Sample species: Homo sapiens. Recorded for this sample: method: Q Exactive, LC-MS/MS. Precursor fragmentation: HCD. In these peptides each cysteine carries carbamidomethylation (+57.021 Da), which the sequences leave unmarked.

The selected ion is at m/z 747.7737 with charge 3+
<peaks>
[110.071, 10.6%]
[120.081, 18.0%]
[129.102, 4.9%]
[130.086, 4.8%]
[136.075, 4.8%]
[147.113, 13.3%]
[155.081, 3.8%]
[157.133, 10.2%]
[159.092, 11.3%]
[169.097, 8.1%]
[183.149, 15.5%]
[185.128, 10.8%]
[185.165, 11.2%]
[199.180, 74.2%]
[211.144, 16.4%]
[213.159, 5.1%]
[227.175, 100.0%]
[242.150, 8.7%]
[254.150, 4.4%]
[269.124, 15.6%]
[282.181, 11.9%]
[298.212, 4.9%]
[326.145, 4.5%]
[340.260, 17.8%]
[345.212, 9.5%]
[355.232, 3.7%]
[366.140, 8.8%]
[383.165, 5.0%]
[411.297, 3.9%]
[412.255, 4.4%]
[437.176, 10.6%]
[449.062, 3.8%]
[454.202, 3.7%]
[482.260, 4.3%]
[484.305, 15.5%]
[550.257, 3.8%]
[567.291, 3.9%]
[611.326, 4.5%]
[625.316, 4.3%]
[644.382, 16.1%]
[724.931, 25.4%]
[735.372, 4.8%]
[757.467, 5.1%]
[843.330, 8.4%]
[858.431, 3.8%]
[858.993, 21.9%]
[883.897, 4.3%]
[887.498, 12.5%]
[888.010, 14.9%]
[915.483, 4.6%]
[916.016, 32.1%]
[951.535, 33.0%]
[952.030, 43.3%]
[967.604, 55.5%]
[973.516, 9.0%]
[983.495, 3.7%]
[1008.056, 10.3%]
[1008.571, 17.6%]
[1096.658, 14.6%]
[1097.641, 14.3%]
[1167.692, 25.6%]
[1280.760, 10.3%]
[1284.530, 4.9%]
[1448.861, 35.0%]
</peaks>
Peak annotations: 147.113 y1 | 644.382 y5 | 757.467 y6 | 967.604 y8 | 484.305 y8 2+ | 1096.658 y9 | 1167.692 y10 | 1280.760 y11 | 1448.861 y13 | 724.931 y13 2+ | 858.993 y16 2+ | 887.498 y17 2+ | 916.016 y18 2+ | 951.535 y19 2+ | 227.175 b2 | 340.260 b3 | 411.297 b4 | 129.102 y1-H2O | 130.086 y1-NH3 | 199.180 a2 | 155.081 int GP | 157.133 int IA-CO | 169.097 int PA | 183.149 int PL-CO | 185.128 int IA | 211.144 int PL | 242.150 int IQ | 269.124 int PGN | 282.181 int PAL | 298.212 int LIA | 326.145 int GPGN | 355.232 int LIQ | 482.260 int PALAE | 952.030 y19 2+ M+1
Potential peptides:
#1 ILIAGGPGNPALAEPLIQNVRK [0.99]
PTMs: none; Precursor error: -0.5 ppm; Protein match: Carbamoyl-phosphate synthase [ammonia], mitochondrial (CPS1, P31327); Protein positions: 259-280; Organism: Homo sapiens; Observed mass: 2240.299 Da; Stretches of unproven order: P7-N9, P10-A11, P15-L16, Q18-R21